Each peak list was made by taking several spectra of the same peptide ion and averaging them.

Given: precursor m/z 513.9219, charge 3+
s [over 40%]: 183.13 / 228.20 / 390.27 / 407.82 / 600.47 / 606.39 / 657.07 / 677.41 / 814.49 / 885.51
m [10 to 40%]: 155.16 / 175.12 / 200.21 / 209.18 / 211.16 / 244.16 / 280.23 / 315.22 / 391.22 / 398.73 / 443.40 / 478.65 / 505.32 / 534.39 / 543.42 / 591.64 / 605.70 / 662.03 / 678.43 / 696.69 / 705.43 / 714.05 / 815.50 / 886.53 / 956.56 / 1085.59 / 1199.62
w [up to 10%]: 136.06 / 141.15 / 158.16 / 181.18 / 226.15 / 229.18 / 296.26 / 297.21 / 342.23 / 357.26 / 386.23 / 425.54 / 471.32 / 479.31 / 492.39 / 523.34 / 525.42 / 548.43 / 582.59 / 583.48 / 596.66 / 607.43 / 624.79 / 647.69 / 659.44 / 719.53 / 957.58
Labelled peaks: 175.12 is y1 +R; 390.27 is y4 +GTG; 505.32 is y5 +D; 606.39 is y6 +T; 677.41 is y7 +A; 814.49 is y8 +H; 407.82 is y8(2+); 885.51 is y9 +A; 443.40 is y9(2+); 956.56 is y10 +A; 478.65 is y10(2+); 1085.59 is y11 +E; 543.42 is y11(2+); 1199.62 is y12 +N; 600.47 is y12(2+); 657.07 is y13(2+) +I; 714.05 is y14(2+) +N; 228.20 is b2 +IN; 158.16 is y1-NH3; 315.22 is y3-H2O; 659.44 is y7-H2O; 398.73 is y8-H2O(2+); 534.39 is y11-H2O(2+); 211.16 is b2-NH3; 200.21 is a2; 391.22 is y4 13C; 607.43 is y6 13C; 678.43 is y7 13C; 815.50 is y8 13C; 886.53 is y9 13C; 957.58 is y10 13C
Suggested sequence: ININEAAHATDGTGR
Reliability: firm
Elemental formula: C62H102N22O24
Calculated mass: 1538.7437 Da
Order taken from the database: G12-G14

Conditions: The sample analysed here came from Zea mays. Note that fragmentation was by HCD. The fragment scans are low resolution (about ±0.5 m/z).